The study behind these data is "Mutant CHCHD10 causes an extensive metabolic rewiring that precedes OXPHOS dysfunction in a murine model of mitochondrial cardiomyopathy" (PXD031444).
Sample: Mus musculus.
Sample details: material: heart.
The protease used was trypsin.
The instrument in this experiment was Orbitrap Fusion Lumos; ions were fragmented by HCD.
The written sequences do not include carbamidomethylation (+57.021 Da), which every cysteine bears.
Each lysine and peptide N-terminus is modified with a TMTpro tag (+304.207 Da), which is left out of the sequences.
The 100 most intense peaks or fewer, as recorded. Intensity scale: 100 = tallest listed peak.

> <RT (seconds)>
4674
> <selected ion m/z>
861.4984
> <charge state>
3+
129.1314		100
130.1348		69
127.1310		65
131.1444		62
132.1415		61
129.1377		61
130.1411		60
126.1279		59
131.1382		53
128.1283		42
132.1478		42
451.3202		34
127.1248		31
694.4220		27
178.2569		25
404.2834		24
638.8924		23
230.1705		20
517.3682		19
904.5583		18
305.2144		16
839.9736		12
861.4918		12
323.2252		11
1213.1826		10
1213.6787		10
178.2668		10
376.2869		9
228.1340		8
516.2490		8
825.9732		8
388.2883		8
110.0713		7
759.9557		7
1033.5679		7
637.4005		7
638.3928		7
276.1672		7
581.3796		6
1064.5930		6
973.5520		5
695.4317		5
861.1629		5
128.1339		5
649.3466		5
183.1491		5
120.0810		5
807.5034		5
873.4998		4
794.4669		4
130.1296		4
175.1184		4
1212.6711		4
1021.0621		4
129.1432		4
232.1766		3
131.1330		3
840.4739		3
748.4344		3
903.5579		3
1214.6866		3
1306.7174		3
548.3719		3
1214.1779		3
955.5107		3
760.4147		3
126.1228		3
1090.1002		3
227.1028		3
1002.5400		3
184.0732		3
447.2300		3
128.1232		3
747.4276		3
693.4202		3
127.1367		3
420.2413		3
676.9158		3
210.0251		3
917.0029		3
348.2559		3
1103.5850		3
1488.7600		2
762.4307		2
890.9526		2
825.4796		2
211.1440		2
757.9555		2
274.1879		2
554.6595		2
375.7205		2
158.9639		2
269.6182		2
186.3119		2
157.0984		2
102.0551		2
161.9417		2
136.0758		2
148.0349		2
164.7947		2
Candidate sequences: {"VLPKDDIECPLGWK": "99%"}
Formula: C100[13C]21H195N21[15N]6O31S
Precursor error: -1.0 ppm
Bonds covered: 10 of 13
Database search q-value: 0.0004
Source protein: Dysferlin (Dysf, Q9ESD7)
Precursor neutral mass: 2581.473 Da
Peak identities: 102.0551 immonium E, 126.1228 tag reporter, 126.1279 tag reporter, 127.1248 tag reporter, 127.1310 tag reporter, 127.1367 tag reporter, 128.1232 tag reporter, 128.1283 tag reporter, 128.1339 tag reporter, 129.1314 tag reporter, 129.1377 tag reporter, 129.1432 tag reporter, 130.1296 tag reporter, 130.1348 tag reporter, 130.1411 tag reporter, 131.1330 tag reporter, 131.1382 tag reporter, 131.1444 tag reporter, 132.1415 tag reporter, 132.1478 tag reporter, 183.1491 int(LP-CO), 211.1440 int(LP), 305.2144 whole tag, 376.2869 a1, 404.2834 b1, 451.3202 y1, 517.3682 b2, 581.3796 b5++, 637.4005 y2, 638.8924 b6++, 694.4220 y3, 695.4317 y3 13C, 759.9557 b8++, 760.4147 int(PKDD), 807.5034 y4, 839.9736 b9++, 840.4739 b9++ 13C, 873.4998 int(PKDDI), 904.5583 y5, 973.5520 b12++, 1002.5400 int(PKDDIE), 1033.5679 y12++, 1064.5930 y6, 1090.1002 y13++, 1306.7174 y8